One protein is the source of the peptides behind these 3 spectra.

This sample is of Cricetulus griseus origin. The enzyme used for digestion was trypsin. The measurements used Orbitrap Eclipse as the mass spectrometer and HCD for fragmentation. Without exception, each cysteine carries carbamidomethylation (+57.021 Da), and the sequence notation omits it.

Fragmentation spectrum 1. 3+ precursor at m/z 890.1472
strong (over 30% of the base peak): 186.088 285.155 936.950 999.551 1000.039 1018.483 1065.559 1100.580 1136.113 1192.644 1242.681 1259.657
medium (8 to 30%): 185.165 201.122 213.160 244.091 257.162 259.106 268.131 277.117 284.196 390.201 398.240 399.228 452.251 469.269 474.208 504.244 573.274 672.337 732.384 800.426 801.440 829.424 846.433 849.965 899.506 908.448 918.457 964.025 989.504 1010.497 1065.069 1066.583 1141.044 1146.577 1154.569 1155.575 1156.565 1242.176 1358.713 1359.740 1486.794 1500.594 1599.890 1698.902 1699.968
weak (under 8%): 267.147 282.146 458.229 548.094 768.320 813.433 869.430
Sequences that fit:
1) NAVLAAMAEVVLQVLKGDQLEETAR: 99%
Explained peaks:
- int. VL-CO, 185.165
- b2, 186.088
- int. VL, 213.160
- int. DQ, 244.091
- a3, 257.162
- b3-H2O, 267.147
- b3-NH3, 268.131
- int. AVL, 284.196
- b3, 285.155
- b4, 398.240
- b5-NH3, 452.251
- y4-H2O, 458.229
- b5, 469.269
- y14++, 800.426
- y7, 846.433
- y15++, 849.965
- y16++, 899.506
- y17++, 964.025
- y18++, 999.551
- y9, 1018.483
- y19++, 1065.069
- y20++, 1100.580
- y21++, 1136.113
- y10, 1146.577
- y22++, 1192.644
- y23++, 1242.176
- y23++ isotope, 1242.681
- y11, 1259.657
- y12, 1358.713
- y13, 1486.794
- y14, 1599.890

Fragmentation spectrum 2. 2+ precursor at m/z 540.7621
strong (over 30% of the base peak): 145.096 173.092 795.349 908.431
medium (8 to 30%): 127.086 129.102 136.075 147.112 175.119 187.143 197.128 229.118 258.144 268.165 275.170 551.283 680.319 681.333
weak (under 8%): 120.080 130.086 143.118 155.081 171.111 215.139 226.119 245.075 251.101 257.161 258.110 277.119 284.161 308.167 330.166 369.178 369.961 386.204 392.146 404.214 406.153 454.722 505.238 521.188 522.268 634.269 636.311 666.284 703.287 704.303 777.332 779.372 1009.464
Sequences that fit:
1) ATIDEFEQK: 99%
Explained peaks:
- Imm-F, 120.080
- y1-H2O, 129.102
- y1-NH3, 130.086
- a2, 145.096
- y1, 147.112
- b2-H2O, 155.081
- b2, 173.092
- int. TI-CO, 187.143
- int. TI-H2O, 197.128
- int. TI, 215.139
- int. ID, 229.118
- int. DE, 245.075
- y2-H2O, 257.161
- y2-NH3, 258.144
- b3-H2O, 268.165
- y2, 275.170
- int. EF, 277.119
- int. TID, 330.166
- y3-H2O, 386.204
- int. DEF, 392.146
- y3, 404.214
- y7++, 454.722
- y8++, 505.238
- int. DEFE, 521.188
- y4, 551.283
- y5, 680.319
- y6-H2O, 777.332
- y6, 795.349
- y7, 908.431
- y8, 1009.464

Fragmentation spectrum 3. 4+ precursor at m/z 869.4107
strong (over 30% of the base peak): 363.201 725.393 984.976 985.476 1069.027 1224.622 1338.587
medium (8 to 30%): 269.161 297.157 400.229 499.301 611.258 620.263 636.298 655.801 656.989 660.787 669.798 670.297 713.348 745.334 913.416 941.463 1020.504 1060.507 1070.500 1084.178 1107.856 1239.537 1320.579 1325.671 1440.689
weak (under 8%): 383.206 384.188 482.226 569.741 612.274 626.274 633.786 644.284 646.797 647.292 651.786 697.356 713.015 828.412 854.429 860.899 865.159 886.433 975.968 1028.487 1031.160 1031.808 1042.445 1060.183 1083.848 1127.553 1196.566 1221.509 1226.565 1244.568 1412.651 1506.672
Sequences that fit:
1) GPAASTQESHGDTVPAPTDSKDTPSVSEPEVPQR: 99%
Explained peaks:
- a4, 269.161
- b4, 297.157
- y6++, 363.201
- y3-NH3, 383.206
- b5, 384.188
- y3, 400.229
- int. PAPTD, 482.226
- y4, 499.301
- b12++, 569.741
- b13-H2O++, 611.258
- b13++, 620.263
- int. PTDSKD, 644.284
- y18+++, 656.989
- b14-H2O++, 660.787
- b14++, 669.798
- b14++ isotope, 670.297
- y20+++, 713.015
- y20+++ isotope, 713.348
- y6, 725.393
- b16-NH3++, 745.334
- y15++, 828.412
- y7, 854.429
- prec-NH3++++, 865.159
- y8, 941.463
- y18-H2O++, 975.968
- y18++, 984.976
- y18++ isotope, 985.476
- y19++, 1020.504
- y29+++, 1031.160
- y30+++, 1060.183
- y20-NH3++, 1060.507
- y20++, 1069.027
- y31+++, 1083.848
- y31+++ isotope, 1084.178
- y10, 1127.553
- b13-H2O, 1221.509
- y11, 1224.622
- b13, 1239.537
- b14-H2O, 1320.579
- y12, 1325.671
- b14, 1338.587
- y13, 1440.689
- b16, 1506.672

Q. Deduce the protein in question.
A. Condensin complex subunit 1 (Ncapd2, A0A9J7GFE8).

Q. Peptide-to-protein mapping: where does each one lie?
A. NAVLAAMAEVVLQVLKGDQLEETAR (335-359), GPAASTQESHGDTVPAPTDSKDTPSVSEPEVPQR (568-601), ATIDEFEQK (1270-1278).

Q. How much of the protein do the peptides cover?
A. Coverage by residue: 68 of 1391 (5%).